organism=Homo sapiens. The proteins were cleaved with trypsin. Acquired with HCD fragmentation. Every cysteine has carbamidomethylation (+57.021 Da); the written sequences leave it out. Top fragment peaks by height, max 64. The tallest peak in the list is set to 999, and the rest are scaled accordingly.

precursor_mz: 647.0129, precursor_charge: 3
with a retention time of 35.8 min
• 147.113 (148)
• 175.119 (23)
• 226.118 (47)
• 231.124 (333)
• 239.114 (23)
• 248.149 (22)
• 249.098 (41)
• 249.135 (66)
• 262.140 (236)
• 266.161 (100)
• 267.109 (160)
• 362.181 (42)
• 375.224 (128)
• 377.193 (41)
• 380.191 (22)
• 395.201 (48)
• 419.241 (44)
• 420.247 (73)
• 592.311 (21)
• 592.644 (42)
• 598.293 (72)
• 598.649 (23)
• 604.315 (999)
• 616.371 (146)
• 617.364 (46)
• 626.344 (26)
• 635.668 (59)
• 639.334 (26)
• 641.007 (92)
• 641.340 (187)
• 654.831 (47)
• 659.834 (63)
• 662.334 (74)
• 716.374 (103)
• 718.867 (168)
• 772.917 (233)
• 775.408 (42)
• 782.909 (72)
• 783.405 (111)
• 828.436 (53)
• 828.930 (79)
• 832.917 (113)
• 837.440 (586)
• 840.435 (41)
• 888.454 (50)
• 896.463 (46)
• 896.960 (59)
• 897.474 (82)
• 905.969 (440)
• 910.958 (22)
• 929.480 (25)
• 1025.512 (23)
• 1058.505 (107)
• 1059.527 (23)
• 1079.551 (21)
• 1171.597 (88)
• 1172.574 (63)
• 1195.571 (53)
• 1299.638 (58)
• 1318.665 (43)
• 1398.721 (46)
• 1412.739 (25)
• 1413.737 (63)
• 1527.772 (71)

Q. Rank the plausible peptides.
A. KHELLNSTREDLQLDK
Confidence in the match: 0.99
Alternatives: none close

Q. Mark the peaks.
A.
147.11: y1
239.11: internal HE-CO
248.15: b2-H2O
249.10: internal HE-H2O
249.14: b2-NH3
262.14: y2
266.16: b2
267.11: internal HE
362.18: internal HEL-H2O
375.22: y3
377.19: b3-H2O
380.19: internal HEL
395.20: b3
604.32: y15(3+)
616.37: y5
641.01: precursor-H2O(3+)
641.34: precursor-NH3(3+)
659.83: y11(2+)
662.33: b11(2+)
716.37: y12(2+)
772.92: y13(2+)
782.91: b13(2+)
783.41: b13(2+) M+1
828.44: y14-H2O(2+)
828.93: y14-NH3(2+)
837.44: y14(2+)
888.45: b15-NH3(2+)
896.96: b15(2+)
905.97: y15(2+)
1318.67: y11
1413.74: y12-H2O